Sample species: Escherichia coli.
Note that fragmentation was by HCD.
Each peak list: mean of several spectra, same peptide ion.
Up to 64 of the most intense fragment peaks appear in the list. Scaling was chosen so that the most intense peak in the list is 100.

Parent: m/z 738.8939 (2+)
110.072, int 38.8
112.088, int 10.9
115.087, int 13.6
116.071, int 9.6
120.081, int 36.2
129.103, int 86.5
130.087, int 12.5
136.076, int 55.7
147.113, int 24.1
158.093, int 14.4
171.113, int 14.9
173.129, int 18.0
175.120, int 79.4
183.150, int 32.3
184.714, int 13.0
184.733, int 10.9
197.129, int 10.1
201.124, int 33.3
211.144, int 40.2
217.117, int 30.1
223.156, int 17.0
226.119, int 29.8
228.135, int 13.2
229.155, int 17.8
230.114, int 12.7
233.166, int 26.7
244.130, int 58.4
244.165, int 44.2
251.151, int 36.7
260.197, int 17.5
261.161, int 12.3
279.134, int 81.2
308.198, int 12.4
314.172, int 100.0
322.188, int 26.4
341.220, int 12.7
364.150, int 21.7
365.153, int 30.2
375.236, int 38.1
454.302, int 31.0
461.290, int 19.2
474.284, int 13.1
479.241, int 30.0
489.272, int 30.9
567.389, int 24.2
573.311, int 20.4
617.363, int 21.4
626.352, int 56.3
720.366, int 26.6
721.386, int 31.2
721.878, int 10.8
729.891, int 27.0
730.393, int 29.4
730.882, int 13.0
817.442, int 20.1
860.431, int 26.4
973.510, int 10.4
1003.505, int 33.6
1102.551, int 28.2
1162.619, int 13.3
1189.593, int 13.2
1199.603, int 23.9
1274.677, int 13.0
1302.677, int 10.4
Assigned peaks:
ion	m/z
internal AEI	314.172
y1	175.120
y3	375.236
immonium F	120.081
y9	1003.505
p-17^2	730.393
b10	1102.551
p-18^2	729.891
a2	233.166
b8	860.431
y11-17	1199.603
y5	617.363
y7	817.442
y1-17	158.093
b11	1189.593
b4	474.284
a12	1274.677
p-17^2 isotope	730.882
b2	261.161
immonium R-17	112.088
b12	1302.677
b9	973.510
Candidate sequences: {"IFGRGEAEIESIR": "very strong"}
Modified residues: none
Formula: C64H105N19O21
Calculated mass: 1475.7732 Da
Intensity explained: 34%
Backbone bonds with an ion: 8 of 12
Protein match: Glutathione/L-cysteine transport system ATP-binding/permease protein CydD (cydD, P29018)